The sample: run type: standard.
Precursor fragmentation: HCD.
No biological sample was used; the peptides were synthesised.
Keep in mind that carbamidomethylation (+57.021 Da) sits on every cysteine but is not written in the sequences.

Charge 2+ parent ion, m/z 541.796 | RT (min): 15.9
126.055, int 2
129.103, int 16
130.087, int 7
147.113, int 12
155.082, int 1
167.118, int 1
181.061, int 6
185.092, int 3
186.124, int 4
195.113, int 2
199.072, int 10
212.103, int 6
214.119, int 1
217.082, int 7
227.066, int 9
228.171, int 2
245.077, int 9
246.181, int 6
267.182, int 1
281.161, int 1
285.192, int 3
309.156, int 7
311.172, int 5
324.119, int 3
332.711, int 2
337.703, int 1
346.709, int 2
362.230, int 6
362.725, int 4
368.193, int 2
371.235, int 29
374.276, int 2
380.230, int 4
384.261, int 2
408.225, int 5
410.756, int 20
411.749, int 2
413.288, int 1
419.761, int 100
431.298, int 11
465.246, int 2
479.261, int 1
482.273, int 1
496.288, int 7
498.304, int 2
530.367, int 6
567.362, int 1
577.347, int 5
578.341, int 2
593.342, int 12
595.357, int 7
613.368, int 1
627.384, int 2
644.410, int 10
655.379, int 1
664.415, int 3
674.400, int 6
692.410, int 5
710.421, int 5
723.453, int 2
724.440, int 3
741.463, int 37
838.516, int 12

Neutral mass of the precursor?
The neutral mass is 1081.577 Da, from (m/z − 1.00728) × 2.

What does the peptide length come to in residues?
10 residues in total.

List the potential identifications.
EDPPNVGKVK 99%

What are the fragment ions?
y8++: 419.761
y7: 741.463
y7++: 371.235
y1-H2O: 129.103
int PPNVGK: 593.342
y8: 838.516
y1: 147.113
y4: 431.298
y6: 644.410
b2-H2O: 227.066
b2: 245.077
y1-NH3: 130.087
int PNVGK: 496.288
a2: 217.082
int PNVGKV: 595.357
int PPN: 309.156
y5: 530.367
int PN: 212.103
y2: 246.181
int PNV: 311.172
int PPNV: 408.225
int GK: 186.124
y7-NH3++: 362.725
int VGK: 285.192
b3-H2O: 324.119
y7-NH3: 724.440
int PNVG: 368.193
int PPNVG: 465.246
y3: 374.276
int VGKV: 384.261
int PP: 195.113
y6-NH3: 627.384
y2-H2O: 228.171
int NV: 214.119
y4-H2O: 413.288
int PP-CO: 167.118

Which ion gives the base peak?
m/z 419.761 is due to y8++, that is, the last 8 residues (PPNVGKVK), charge 2+.

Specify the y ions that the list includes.
y1, y2, y3, y4, y5, y6, y7 and y8.

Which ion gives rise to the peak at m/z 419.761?
At m/z 419.761 the ion is y8++, which denotes the last 8 residues (PPNVGKVK), charge 2+.